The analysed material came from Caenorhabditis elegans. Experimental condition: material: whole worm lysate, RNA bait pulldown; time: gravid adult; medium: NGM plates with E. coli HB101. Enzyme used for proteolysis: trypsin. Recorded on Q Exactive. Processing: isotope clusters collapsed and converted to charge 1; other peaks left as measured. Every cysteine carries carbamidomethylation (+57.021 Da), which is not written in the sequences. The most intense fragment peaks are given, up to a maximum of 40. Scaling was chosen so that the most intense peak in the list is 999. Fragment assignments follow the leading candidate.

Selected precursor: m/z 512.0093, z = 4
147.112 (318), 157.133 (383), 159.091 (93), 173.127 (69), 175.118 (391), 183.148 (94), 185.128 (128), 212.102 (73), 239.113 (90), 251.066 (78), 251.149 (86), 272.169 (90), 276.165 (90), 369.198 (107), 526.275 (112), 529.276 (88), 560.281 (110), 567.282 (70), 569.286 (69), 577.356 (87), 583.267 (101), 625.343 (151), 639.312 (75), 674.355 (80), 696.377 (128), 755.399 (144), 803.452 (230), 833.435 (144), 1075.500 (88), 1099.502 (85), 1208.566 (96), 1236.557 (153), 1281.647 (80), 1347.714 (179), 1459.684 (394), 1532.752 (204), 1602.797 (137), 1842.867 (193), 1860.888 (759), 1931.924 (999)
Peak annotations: y1 = 175.118, y4 = 526.275, y5 = 625.343, y6 = 696.377, y7 = 833.435, y13 = 1602.797, y15 = 1860.888, y16 = 1931.924, b2 = 185.128, y15-H2O = 1842.867, a2 = 157.133
Rank 1: LAEEVRQEQEHAVHVDR, very strong
Modified residues: none
Calculated mass: 2044.0086 Da
Share of listed intensity explained: 50%
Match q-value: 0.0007
From protein: Myosin-1 (myo-1, P02567)
Position in protein: 1772-1788
Measured neutral mass: 2044.008 Da